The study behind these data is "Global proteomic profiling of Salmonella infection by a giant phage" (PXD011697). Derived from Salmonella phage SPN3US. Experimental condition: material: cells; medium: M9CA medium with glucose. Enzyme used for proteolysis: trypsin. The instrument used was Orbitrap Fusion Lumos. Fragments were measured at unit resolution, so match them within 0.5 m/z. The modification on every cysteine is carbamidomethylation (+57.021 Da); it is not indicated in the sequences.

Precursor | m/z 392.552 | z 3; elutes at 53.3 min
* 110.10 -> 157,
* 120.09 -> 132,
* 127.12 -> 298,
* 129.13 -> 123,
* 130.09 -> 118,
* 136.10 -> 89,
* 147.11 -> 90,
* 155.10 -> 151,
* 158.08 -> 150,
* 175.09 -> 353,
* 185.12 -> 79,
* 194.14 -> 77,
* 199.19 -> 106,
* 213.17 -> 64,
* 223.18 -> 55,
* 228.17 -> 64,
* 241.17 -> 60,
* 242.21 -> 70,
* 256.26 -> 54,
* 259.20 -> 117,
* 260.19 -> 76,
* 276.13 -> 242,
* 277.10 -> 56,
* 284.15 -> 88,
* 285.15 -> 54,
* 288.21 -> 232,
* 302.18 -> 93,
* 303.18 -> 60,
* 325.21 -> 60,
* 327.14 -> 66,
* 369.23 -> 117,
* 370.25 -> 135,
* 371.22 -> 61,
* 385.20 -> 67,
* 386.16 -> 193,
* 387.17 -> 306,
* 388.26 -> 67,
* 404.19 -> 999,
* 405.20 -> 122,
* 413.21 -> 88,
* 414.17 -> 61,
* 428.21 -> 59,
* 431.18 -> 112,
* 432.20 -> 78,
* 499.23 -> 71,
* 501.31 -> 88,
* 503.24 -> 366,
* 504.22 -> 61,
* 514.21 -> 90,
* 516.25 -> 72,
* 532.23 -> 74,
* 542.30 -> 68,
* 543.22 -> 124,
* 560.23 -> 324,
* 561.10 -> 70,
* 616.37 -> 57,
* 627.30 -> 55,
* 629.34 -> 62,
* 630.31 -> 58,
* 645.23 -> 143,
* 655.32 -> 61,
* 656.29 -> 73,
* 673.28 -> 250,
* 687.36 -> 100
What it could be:
* [Delta:H(2)C(2)]-KFEELVQTR (90%)
Share of listed intensity explained: 53%
Cleavages seen: 8 of 8
Order not fixed by the main ion series: none
What each peak is:
* 175.09 = y_1
* 276.13 = y_2
* 404.19 = y_3
* 503.24 = y_4
* 616.37 = y_5
* 155.10 = b_1
* 302.18 = b_2
* 431.18 = b_3
* 560.23 = b_4
* 673.28 = b_5
* 501.31 = b_8^2
* 158.08 = y_1-17
* 386.16 = y_3-18
* 284.15 = b_2-18
* 413.21 = b_3-18
* 655.32 = b_5-18
* 127.12 = a_1
* 120.09 = Imm-F
* 405.20 = y_3 13C
* 504.22 = y_4 13C
* 561.10 = b_4 13C